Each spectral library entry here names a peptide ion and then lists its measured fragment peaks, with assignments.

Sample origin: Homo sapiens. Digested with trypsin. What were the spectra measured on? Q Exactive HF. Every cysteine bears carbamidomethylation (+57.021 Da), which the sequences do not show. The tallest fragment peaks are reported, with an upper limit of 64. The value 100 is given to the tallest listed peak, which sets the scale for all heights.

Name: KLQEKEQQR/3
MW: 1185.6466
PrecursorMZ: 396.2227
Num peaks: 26
102.643 8
110.072 52
129.102 100
130.088 8
131.117 9
142.278 9
164.057 10
175.119 21 y1
209.579 8
209.600 9
233.725 10
242.150 10
245.931 81
263.942 12
276.116 9
305.981 12
390.544 10 precursor-NH3+++
431.238 16 y3
458.216 9
464.234 17 y7-H2O++
464.728 47 y7-NH3++
530.280 11
598.011 10
688.370 16 y5
749.221 10
817.412 13 y6
P(correct): 99%

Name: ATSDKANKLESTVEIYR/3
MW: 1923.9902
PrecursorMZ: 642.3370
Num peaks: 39
100.076 20
110.059 9
110.071 32
127.086 12
129.102 100
130.086 14
145.097 37 a2
147.112 13
155.081 36 b2-H2O
173.092 40 b2
175.119 34 y1
209.139 45
226.119 8
237.133 35
260.198 11
276.131 10
318.554 10
365.209 8
408.948 8
451.264 35 y3
486.257 11
533.166 10
558.337 9
580.306 42 y4
644.338 13
679.378 30 y5
774.406 15
833.438 12 y14++
867.452 71 y7
877.948 12
974.513 12
996.489 48 y8
1024.509 17
1031.543 19
1047.577 55
1109.574 11 y9
1211.890 11
1516.247 11
1981.641 10
P(correct): 99%